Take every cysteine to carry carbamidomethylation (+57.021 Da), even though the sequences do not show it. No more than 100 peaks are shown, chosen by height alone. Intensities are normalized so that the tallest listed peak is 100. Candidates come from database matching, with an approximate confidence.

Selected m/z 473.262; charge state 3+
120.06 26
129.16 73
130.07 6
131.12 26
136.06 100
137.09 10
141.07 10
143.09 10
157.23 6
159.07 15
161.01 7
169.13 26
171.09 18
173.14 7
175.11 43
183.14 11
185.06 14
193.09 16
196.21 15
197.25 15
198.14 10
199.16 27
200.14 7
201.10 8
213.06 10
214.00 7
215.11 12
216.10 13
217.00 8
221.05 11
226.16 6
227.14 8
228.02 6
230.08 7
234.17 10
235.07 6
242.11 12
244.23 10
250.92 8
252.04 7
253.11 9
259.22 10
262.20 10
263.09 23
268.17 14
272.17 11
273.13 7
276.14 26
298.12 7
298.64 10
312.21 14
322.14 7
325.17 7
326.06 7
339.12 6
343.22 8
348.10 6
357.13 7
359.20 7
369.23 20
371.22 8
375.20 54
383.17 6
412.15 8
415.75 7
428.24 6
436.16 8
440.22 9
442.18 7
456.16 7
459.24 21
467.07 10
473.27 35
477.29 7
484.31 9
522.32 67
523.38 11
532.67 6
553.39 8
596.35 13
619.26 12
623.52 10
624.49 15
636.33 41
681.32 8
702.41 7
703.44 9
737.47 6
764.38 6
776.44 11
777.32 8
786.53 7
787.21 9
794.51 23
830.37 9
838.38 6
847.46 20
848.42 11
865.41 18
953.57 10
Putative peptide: IKDPVAGTNFVTR (confidence 0.99)
Theoretical neutral mass: 1416.7725 Da; Matched intensity: 26%; Bonds covered: 9 of 12; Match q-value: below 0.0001; From protein: VDE lipocalin domain-containing protein (AB1Y20_002435, A0AB34J932); Protein's organism: Prymnesium parvum; Measured neutral mass: 1416.764 Da
Peak labels: 120.06 [imm F]; 175.11 [y1]; 242.11 [b2]; 276.14 [y2]; 369.23 [y6(2+)]; 375.20 [y3]; 522.32 [y4]; 523.38 [y4 M+1]; 553.39 [b5]; 636.33 [y5]; 681.32 [b7]; 737.47 [y6]; 764.38 [b8-H2O]; 794.51 [y7]; 865.41 [y8]

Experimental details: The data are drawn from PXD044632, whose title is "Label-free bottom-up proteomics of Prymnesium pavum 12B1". Organism: Prymnesium parvum. Recorded for this sample: strain: 12B1; material: lyophilized cell pellet; extract: tryptic peptides (urea/SDS lysate). Protease used: trypsin. MS2 spectra: HCD, acquired on Orbitrap Fusion. The fragment scans are low resolution (about ±0.5 m/z).